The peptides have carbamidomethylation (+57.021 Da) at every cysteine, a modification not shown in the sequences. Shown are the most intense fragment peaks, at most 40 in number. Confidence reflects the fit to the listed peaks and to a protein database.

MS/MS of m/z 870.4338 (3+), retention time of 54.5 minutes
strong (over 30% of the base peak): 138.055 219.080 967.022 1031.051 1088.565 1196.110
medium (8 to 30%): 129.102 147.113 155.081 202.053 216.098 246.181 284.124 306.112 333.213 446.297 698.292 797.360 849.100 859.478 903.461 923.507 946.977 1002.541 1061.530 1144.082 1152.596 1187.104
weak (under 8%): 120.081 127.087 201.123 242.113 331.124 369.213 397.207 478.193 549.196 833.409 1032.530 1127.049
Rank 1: AM(ox)SQDGASQFQEVIRQELELSVK [0.99]
Precursor mass error: -0.3 ppm
Protein match: UTP--glucose-1-phosphate uridylyltransferase (UGP2, Q16851)
Position in protein: 11-33
Precursor neutral mass: 2608.280 Da
Residues whose order the peaks leave open: A1-M2, F10-E19
Fragment ions:
147.11  y1
246.18  y2
333.21  y3
446.30  y4
859.48  y14^2
923.51  y15^2
967.02  y16^2
1002.54  y17^2
1031.05  y18^2
1088.57  y19^2
1152.60  y20^2
1196.11  y21^2
219.08  b2
306.11  b3
549.20  b5
129.10  y1-H2O
1144.08  y20-NH3^2
1187.10  y21-H2O^2
155.08  b2-CH4SO
242.11  b3-CH4SO
849.10  p-CH4SO^3
201.12  internal LS
216.10  internal SQ
331.12  internal SQD
120.08  imm(F)

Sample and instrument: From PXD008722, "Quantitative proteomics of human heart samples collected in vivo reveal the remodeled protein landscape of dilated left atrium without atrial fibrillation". Sample species: Homo sapiens. The sample: material: right atrium biopsy; clinical group: mitral valve regurgitation; fraction: 8. Proteolytic enzyme: trypsin. Spectra were recorded on Q Exactive using HCD fragmentation.